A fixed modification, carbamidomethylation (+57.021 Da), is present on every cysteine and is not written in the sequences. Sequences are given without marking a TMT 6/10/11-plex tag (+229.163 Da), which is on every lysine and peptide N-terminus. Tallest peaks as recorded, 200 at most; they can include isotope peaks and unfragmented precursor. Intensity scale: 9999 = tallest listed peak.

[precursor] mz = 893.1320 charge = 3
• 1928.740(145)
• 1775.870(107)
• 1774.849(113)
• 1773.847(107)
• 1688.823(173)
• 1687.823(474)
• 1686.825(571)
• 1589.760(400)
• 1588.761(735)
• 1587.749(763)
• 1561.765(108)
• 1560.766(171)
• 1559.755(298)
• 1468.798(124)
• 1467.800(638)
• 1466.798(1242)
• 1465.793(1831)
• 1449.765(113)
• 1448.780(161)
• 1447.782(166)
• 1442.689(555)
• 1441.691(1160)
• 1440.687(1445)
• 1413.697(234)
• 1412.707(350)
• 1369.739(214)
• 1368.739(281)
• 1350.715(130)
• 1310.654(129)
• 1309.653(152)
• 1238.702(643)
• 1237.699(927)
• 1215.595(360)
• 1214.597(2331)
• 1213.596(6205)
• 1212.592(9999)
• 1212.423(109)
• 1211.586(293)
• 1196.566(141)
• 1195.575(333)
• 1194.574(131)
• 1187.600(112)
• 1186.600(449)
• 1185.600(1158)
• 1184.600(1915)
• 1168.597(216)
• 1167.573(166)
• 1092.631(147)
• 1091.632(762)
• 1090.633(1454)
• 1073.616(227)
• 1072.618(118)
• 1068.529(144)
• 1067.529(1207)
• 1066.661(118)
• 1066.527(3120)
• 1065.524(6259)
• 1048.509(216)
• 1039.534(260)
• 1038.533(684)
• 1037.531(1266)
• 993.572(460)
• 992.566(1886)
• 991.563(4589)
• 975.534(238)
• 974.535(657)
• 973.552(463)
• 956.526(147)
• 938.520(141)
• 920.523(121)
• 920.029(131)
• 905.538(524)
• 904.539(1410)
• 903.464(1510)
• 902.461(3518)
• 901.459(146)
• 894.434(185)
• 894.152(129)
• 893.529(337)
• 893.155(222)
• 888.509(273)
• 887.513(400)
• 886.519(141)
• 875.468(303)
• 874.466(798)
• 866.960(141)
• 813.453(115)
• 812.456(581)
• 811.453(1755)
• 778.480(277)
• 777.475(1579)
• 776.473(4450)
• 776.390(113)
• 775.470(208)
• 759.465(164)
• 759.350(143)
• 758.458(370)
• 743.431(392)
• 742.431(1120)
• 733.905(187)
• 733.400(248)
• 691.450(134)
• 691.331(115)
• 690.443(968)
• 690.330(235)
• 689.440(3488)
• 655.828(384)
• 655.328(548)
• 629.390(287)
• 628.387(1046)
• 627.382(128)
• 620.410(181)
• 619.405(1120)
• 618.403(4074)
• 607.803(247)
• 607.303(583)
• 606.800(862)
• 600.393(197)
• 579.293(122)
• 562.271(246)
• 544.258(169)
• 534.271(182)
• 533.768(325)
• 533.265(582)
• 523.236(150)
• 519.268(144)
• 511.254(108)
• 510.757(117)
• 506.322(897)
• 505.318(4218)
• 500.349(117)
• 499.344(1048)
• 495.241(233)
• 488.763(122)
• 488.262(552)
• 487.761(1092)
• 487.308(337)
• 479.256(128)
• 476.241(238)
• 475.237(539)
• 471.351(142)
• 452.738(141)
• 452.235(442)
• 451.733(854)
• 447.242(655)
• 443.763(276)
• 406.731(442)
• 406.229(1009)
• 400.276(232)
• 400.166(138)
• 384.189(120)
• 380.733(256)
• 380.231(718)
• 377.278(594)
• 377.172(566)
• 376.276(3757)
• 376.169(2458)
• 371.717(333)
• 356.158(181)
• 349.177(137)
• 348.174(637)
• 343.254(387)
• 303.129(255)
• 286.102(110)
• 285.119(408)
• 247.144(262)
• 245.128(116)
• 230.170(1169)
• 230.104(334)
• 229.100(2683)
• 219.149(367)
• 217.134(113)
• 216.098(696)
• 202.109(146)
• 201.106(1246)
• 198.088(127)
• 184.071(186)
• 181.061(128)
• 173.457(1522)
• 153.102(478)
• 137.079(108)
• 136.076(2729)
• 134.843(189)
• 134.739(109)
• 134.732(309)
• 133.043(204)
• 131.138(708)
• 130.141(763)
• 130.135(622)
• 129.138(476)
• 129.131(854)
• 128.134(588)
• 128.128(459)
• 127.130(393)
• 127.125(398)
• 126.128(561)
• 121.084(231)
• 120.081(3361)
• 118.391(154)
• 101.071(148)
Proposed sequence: LGVENCYFPMFVSQSALEK
Certainty: very strong
PTMs: only the fixed ones
Formula: C116[13C]8H191N25[15N]2O34S2
Calculated mass: 2676.3697 Da
Precursor error: +1.7 ppm
Backbone bonds with an ion: 18 of 18
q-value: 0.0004
Taxon: Homo sapiens
Observed mass: 2676.374 Da
Peak identities:
m/z 101.071: imm Q
m/z 120.081: imm F
m/z 121.084: imm F isotope
m/z 126.128: tag reporter
m/z 127.125: tag reporter
m/z 127.130: tag reporter
m/z 128.128: tag reporter
m/z 128.134: tag reporter
m/z 129.131: tag reporter
m/z 129.138: tag reporter
m/z 130.135: tag reporter
m/z 130.141: tag reporter
m/z 131.138: tag reporter
m/z 133.043: imm C(cam)
m/z 136.076: imm Y
m/z 137.079: imm Y isotope
m/z 198.088: int. SQ-H2O
m/z 201.106: int. PM-CO
m/z 202.109: int. PM-CO isotope
m/z 216.098: int. SQ
m/z 217.134: int. FP-CO
m/z 219.149: int. FV-CO
m/z 229.100: int. PM
m/z 230.104: int. PM isotope
m/z 230.170: tag ion
m/z 245.128: int. FP
m/z 247.144: int. FV
m/z 285.119: int. SQS-H2O
m/z 303.129: int. SQS
m/z 343.254: b1+
m/z 376.169: int. FPM
m/z 376.276: y1+
m/z 377.172: int. FPM isotope
m/z 377.278: y1+ isotope
m/z 400.276: b2+
m/z 443.763: y6-H2O++
m/z 471.351: a3+
m/z 475.237: int. PMFV
m/z 476.241: int. PMFV isotope
m/z 487.308: y2-H2O+
m/z 499.344: b3+
m/z 500.349: b3+ isotope
m/z 505.318: y2+
m/z 506.322: y2+ isotope
m/z 523.236: int. FPMF
m/z 562.271: int. PMFVS
m/z 600.393: y3-H2O+
m/z 618.403: y3+
m/z 619.405: y3+ isotope
m/z 620.410: y3+ 2nd isotope
m/z 628.387: b4+
m/z 629.390: b4+ isotope
m/z 689.440: y4+
m/z 690.330: int. PMFVSQ
m/z 690.443: y4+ isotope
m/z 691.331: int. PMFVSQ isotope
m/z 691.450: y4+ 2nd isotope
m/z 733.400: y11++
m/z 733.905: y11++ isotope
m/z 742.431: b5+
m/z 743.431: b5+ isotope
m/z 758.458: y5-H2O+
m/z 759.465: y5-H2O+ isotope
m/z 776.473: y5+
m/z 777.475: y5+ isotope
m/z 778.480: y5+ 2nd isotope
m/z 874.466: a6+
m/z 875.468: a6+ isotope
m/z 886.519: y6-H2O+
m/z 902.461: b6+
m/z 903.464: b6+ isotope
m/z 904.539: y6+
m/z 905.538: y6+ isotope
m/z 973.552: y7-H2O+
m/z 974.535: y7-NH3+
m/z 975.534: y7-NH3+ isotope
m/z 991.563: y7+
m/z 992.566: y7+ isotope
m/z 993.572: y7+ 2nd isotope
m/z 1037.531: a7+
m/z 1038.533: a7+ isotope
m/z 1039.534: a7+ 2nd isotope
m/z 1065.524: b7+
m/z 1066.527: b7+ isotope
m/z 1067.529: b7+ 2nd isotope
m/z 1068.529: b7+ 3rd isotope
m/z 1072.618: y8-H2O+
m/z 1090.633: y8+
m/z 1091.632: y8+ isotope
m/z 1092.631: y8+ 2nd isotope
m/z 1184.600: a8+
m/z 1185.600: a8+ isotope
m/z 1186.600: a8+ 2nd isotope
m/z 1187.600: a8+ 3rd isotope
m/z 1194.574: b8-H2O+
m/z 1195.575: b8-NH3+
m/z 1212.592: b8+
m/z 1213.596: b8+ isotope
m/z 1214.597: b8+ 2nd isotope
m/z 1215.595: b8+ 3rd isotope
m/z 1237.699: y9+
m/z 1238.702: y9+ isotope
m/z 1309.653: b9+
m/z 1310.654: b9+ isotope
m/z 1368.739: y10+
m/z 1369.739: y10+ isotope
m/z 1440.687: b10+
m/z 1441.691: b10+ isotope
m/z 1442.689: b10+ 2nd isotope
m/z 1447.782: y11-H2O+
m/z 1448.780: y11-H2O+ isotope
m/z 1465.793: y11+
m/z 1466.798: y11+ isotope
m/z 1467.800: y11+ 2nd isotope
m/z 1468.798: y11+ 3rd isotope
m/z 1559.755: a11+
m/z 1560.766: a11+ isotope
m/z 1561.765: a11+ 2nd isotope
m/z 1587.749: b11+
m/z 1588.761: b11+ isotope
m/z 1589.760: b11+ 2nd isotope
m/z 1686.825: b12+
m/z 1687.823: b12+ isotope
m/z 1688.823: b12+ 2nd isotope
m/z 1773.847: b13+
m/z 1774.849: b13+ isotope

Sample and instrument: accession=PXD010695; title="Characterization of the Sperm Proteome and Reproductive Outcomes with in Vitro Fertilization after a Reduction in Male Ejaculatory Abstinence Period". Material from Homo sapiens was analysed. Conditions of this sample: material: sperm from semen; clinical group: normal. Cleavage enzyme: trypsin. Fragmentation by HCD; spectra measured on Orbitrap Fusion.